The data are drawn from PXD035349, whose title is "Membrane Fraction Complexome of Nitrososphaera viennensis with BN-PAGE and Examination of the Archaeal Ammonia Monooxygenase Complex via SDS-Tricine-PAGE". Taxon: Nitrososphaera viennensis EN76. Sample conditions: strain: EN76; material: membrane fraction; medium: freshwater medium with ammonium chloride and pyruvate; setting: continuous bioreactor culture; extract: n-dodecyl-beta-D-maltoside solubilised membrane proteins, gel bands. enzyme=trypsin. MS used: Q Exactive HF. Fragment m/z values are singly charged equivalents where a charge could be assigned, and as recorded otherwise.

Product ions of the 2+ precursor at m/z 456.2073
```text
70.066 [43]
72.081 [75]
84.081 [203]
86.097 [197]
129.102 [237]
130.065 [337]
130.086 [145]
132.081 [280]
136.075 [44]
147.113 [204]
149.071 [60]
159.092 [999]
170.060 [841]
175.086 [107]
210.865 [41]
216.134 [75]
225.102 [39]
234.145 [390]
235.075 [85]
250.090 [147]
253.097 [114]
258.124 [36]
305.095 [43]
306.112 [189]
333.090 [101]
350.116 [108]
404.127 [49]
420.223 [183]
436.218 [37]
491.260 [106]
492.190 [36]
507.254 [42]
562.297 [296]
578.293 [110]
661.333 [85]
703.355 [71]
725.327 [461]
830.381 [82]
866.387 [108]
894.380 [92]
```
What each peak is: 147.113 -> y1; 234.145 -> y2; 420.223 -> y3; 491.260 -> y4; 562.297 -> y5; 725.327 -> y6; 350.116 -> b2; 492.190 -> b4; 129.102 -> y1-H2O; 130.086 -> y1-NH3; 216.134 -> y2-H2O; 235.075 -> internal M[Dioxidation]A; 258.124 -> internal AW; 306.112 -> internal M[Dioxidation]AA; 84.081 -> immonium K-NH3; 159.092 -> immonium W
Peptide call: WM[Dioxidation]AAWSK 90%
Modified residues: dioxidation on M2
Molecular formula: C42H58N10O11S
Calculated mass: 910.4007 Da
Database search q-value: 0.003
Protein match: Ammonia-monooxygenase subunit A (amoA, F4N9Y5)
Species: Nitrososphaera viennensis
Measured neutral mass: 910.400 Da
Order taken from the database: none